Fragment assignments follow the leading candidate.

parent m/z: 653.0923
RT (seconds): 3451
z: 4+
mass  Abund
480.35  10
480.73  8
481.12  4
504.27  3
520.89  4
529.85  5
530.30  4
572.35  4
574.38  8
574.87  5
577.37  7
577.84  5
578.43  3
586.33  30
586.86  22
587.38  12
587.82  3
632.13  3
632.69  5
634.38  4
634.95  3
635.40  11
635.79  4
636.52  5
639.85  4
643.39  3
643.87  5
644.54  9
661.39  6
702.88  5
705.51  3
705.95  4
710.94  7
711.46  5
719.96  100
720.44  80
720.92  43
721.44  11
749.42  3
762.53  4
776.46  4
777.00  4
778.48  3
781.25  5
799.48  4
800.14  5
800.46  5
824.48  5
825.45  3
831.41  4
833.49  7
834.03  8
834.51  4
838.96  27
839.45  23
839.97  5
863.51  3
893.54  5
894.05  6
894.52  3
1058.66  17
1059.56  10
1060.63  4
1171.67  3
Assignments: y13^3+ = 480.35; b5 = 504.27; y6 = 574.38; b11^2+ = 586.33; y7-18 = 643.39; y7 = 661.39; y13^2+ = 719.96; y8 = 824.48; b8 = 831.41; b10 = 1058.66; b10 M+1 = 1059.56; b11 = 1171.67
First choice: LTAAM(ox)TPELNIPIKFEYSN(deam)GVVGK, moderate

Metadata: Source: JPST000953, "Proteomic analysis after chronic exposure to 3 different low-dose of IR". Whole-body medaka protein extracts separated by gel electrophoresis and in-gel digested. Sample conditions: organism: Oryzias latipes; material: whole body. Protein cleavage by trypsin. Fragment m/z values are accurate only to about 0.5.